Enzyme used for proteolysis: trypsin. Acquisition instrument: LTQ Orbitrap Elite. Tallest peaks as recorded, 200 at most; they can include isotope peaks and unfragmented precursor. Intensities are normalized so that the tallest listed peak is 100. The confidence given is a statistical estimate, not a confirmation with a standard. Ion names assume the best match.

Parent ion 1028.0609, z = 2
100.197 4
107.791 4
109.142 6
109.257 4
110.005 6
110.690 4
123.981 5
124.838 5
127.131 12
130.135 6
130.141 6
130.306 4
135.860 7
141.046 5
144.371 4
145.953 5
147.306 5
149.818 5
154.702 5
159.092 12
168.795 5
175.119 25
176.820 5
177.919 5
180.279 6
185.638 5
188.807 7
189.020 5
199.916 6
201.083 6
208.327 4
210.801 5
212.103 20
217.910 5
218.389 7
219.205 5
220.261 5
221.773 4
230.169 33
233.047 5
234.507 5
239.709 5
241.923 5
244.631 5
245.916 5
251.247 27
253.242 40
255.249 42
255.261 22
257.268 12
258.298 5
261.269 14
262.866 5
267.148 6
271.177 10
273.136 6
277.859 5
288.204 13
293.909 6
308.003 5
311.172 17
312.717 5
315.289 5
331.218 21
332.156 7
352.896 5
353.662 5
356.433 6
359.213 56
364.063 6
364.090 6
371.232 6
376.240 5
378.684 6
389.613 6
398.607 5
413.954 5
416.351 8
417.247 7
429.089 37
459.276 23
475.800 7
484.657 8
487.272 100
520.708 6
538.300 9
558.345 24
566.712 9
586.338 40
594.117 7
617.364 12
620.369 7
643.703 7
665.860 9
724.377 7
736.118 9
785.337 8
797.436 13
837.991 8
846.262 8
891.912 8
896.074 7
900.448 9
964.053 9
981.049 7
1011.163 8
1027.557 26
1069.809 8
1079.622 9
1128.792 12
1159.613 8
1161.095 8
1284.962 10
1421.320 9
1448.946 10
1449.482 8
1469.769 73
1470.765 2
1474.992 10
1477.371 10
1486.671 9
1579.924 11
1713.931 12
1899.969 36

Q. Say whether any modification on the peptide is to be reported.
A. The answer is yes: a TMT 6/10/11-plex tag on the N-terminus.

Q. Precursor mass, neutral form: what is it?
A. Taking the proton mass 1.00728 off the m/z and then multiplying by 2 gives 2054.107 Da.

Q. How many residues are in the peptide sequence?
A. It has 15 residues.

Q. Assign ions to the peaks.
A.
487.272  b2
1469.769  y12
359.213  b1
586.338  b3
230.169  intact tag
175.119  y1
558.345  a3
459.276  a2
331.218  a1
311.172  internal VPN
797.436  b5
288.204  y2
159.092  immonium W
617.364  y5
127.131  tag reporter
271.177  y2-NH3
538.300  internal PNVLN
1159.613  y9
724.377  internal PNVLNW
417.247  y3
130.141  tag reporter
130.135  tag reporter
1470.765  y12 13C

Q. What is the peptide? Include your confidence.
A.
#1 (+229.16)-EQVPNVLNWETVELR (confidence 0.99)

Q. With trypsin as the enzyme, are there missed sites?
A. No missed cleavages.